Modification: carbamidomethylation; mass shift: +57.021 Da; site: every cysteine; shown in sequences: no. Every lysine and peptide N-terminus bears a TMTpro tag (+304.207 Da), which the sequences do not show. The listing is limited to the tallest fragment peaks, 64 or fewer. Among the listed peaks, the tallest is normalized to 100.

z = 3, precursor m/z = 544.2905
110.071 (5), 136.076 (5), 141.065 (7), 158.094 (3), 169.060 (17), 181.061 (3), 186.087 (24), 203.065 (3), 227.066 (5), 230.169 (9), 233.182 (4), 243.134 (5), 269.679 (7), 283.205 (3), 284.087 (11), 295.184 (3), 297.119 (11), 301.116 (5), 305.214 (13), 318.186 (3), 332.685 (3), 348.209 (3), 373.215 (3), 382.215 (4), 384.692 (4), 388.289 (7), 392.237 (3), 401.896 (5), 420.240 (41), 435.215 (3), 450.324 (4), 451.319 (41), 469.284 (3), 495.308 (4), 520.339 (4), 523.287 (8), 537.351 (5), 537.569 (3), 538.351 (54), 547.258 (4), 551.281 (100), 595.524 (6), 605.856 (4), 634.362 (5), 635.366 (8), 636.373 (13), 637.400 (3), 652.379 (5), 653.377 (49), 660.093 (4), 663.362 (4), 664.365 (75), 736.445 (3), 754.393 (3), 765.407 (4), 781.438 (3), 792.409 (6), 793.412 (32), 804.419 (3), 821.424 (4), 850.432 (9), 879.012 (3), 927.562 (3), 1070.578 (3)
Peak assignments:
158.094	internal-GQ-CO
186.087	internal-GQ
203.065	internal-DS
243.134	internal-LE
269.679	y(2)++
301.116	internal-GQD
305.214	cleaved tag
318.186	y(3)-H2O++
382.215	y(4)-H2O++
420.240	b(1)
451.319	y(1)
520.339	y(2)-H2O
523.287	a(2)
538.351	y(2)
551.281	b(2)
635.366	y(3)-H2O
636.373	a(3)
653.377	y(3)
664.365	b(3)
765.407	a(4)
781.438	y(4)
793.412	b(4)
821.424	y(5)-NH3
850.432	b(5)
First choice: DMLEGQDSK [99%]
Calculated monoisotopic mass: 1629.8529 Da
Precursor error: -2.0 ppm
Backbone bonds with an ion: 8 of 8
Protein: WD repeat-containing protein 37 (WDR37, Q9Y2I8)

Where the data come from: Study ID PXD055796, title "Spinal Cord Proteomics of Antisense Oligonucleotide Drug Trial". The sample was prepared from Homo sapiens. Recorded for this sample: run type: fraction series; material: spinal cord tissue; extract: high-pH reversed-phase peptide fraction; fraction: 54. Proteins were digested with trypsin. Data were collected with HCD fragmentation on Orbitrap Astral.